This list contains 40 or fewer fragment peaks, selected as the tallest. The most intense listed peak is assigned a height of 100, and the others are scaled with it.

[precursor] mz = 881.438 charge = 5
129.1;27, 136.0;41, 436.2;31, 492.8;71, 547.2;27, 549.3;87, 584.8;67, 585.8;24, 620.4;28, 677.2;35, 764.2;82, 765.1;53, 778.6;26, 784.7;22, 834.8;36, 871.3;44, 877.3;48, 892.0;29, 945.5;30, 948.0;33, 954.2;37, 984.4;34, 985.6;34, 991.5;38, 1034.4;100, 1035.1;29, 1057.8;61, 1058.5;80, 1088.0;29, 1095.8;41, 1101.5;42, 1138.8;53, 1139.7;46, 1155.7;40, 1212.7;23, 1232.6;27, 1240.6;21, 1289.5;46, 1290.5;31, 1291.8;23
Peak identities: y6 = 677.2; y7 = 764.2; y8 = 877.3; y29^3 = 1088.0; b14^2 = 778.6; b15^2 = 834.8; b29^3 = 1095.8; b30^3 = 1138.8; y1-H2O = 129.1; y19^2 or b27^3 = 1034.4; y11 or b21^2 = 1232.6; imm. Y = 136.0; y7 isotope = 765.1
Proposed peptide: LAEQVTDERTAHFGLLFDEYQGLSHLEALEILSNESEAK [good, 90%]
PTMs: none
Intensity explained: 36%
Cleavages seen: 8 of 38
Organism: Xenopus laevis
Neutral mass: 4402.154 Da
Residues whose order the peaks leave open: L1-T10, A11-G14, L16-L29, N34-K39

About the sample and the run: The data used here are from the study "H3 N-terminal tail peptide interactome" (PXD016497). Sample source (organism): Xenopus laevis. The sample: material: egg extract; extract: biotinylated H3.3 N-terminal tail peptide pull-down, streptavidin beads. The proteins had been digested by trypsin. Spectra were acquired by HCD fragmentation; the instrument was Orbitrap Fusion. Fragment tolerance: 0.5 m/z.